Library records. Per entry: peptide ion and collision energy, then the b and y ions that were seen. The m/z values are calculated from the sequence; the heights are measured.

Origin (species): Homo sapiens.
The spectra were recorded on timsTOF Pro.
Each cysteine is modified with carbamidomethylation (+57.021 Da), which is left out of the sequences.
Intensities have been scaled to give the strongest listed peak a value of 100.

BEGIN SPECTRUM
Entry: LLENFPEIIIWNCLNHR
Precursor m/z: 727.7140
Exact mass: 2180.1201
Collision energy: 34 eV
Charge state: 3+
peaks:
m/z 227.175 intensidad 83 <b2>
m/z 312.178 intensidad 37 <y2>
m/z 356.218 intensidad 46 <b3>
m/z 407.193 intensidad 81 <y6++>
m/z 426.221 intensidad 55 <y3>
m/z 470.261 intensidad 59 <b4>
m/z 500.233 intensidad 55 <y7++>
m/z 539.305 intensidad 46 <y4>
m/z 556.775 intensidad 75 <y8++>
m/z 613.317 intensidad 10 <y9++>
m/z 617.329 intensidad 36 <b5>
m/z 669.859 intensidad 51 <y10++>
m/z 699.336 intensidad 40 <y5>
m/z 714.382 intensidad 80 <b6>
m/z 734.380 intensidad 82 <y11++>
m/z 782.906 intensidad 53 <y12++>
m/z 813.378 intensidad 68 <y6>
m/z 843.425 intensidad 34 <b7>
m/z 856.440 intensidad 85 <y13++>
m/z 913.462 intensidad 53 <y14++>
m/z 956.509 intensidad 68 <b8>
m/z 977.983 intensidad 41 <y15++>
m/z 999.458 intensidad 77 <y7>
m/z 1034.525 intensidad 88 <y16++>
m/z 1112.542 intensidad 100 <y8>
m/z 1225.626 intensidad 43 <y9>
m/z 1467.753 intensidad 27 <y11>
m/z 1564.805 intensidad 20 <y12>
END SPECTRUM

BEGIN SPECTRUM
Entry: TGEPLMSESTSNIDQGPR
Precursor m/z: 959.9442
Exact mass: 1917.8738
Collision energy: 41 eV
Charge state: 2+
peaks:
m/z 288.119 intensidad 30 <b3>
m/z 329.193 intensidad 35 <y3>
m/z 385.172 intensidad 22 <b4>
m/z 457.252 intensidad 58 <y4>
m/z 498.256 intensidad 100 <b5>
m/z 572.279 intensidad 58 <y5>
m/z 629.296 intensidad 35 <b6>
m/z 685.363 intensidad 34 <y6>
m/z 716.328 intensidad 19 <b7>
m/z 799.406 intensidad 25 <y7>
m/z 845.371 intensidad 6 <b8>
m/z 886.438 intensidad 25 <y8>
m/z 932.403 intensidad 25 <b9>
m/z 987.485 intensidad 6 <y9>
m/z 1074.517 intensidad 26 <y10>
m/z 1120.483 intensidad 12 <b11>
m/z 1203.560 intensidad 9 <y11>
m/z 1234.526 intensidad 17 <b12>
m/z 1290.592 intensidad 16 <y12>
m/z 1347.610 intensidad 22 <b13>
m/z 1647.717 intensidad 20 <b16>
END SPECTRUM

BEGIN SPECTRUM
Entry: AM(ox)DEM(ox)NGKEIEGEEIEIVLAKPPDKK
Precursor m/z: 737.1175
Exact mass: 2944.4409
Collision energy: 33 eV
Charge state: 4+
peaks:
m/z 275.208 intensidad 29 <y2>
m/z 334.107 intensidad 23 <b3>
m/z 448.782 intensidad 52 <y8++>
m/z 463.149 intensidad 30 <b4>
m/z 498.316 intensidad 54 <y9++>
m/z 519.697 intensidad 91 <b9++>
m/z 554.858 intensidad 62 <y10++>
m/z 576.239 intensidad 37 <b10++>
m/z 584.340 intensidad 100 <y5>
m/z 610.185 intensidad 18 <b5>
m/z 619.379 intensidad 16 <y11++>
m/z 640.760 intensidad 82 <b11++>
m/z 669.271 intensidad 6 <b12++>
m/z 675.921 intensidad 30 <y12++>
m/z 712.435 intensidad 72 <y6>
m/z 740.443 intensidad 41 <y13++>
m/z 781.249 intensidad 20 <b7>
m/z 783.472 intensidad 30 <y7>
m/z 798.314 intensidad 40 <b14++>
m/z 804.964 intensidad 14 <y14++>
m/z 833.475 intensidad 37 <y15++>
m/z 854.856 intensidad 13 <b15++>
m/z 896.556 intensidad 25 <y8>
m/z 897.996 intensidad 41 <y16++>
m/z 909.344 intensidad 6 <b8>
m/z 919.377 intensidad 31 <b16++>
m/z 954.538 intensidad 28 <y17++>
m/z 975.919 intensidad 34 <b17++>
m/z 995.625 intensidad 18 <y9>
m/z 1025.453 intensidad 33 <b18++>
m/z 1038.387 intensidad 16 <b9>
m/z 1108.709 intensidad 32 <y10>
m/z 1151.471 intensidad 23 <b10>
m/z 1237.751 intensidad 8 <y11>
m/z 1280.513 intensidad 33 <b11>
m/z 1479.878 intensidad 29 <y13>
END SPECTRUM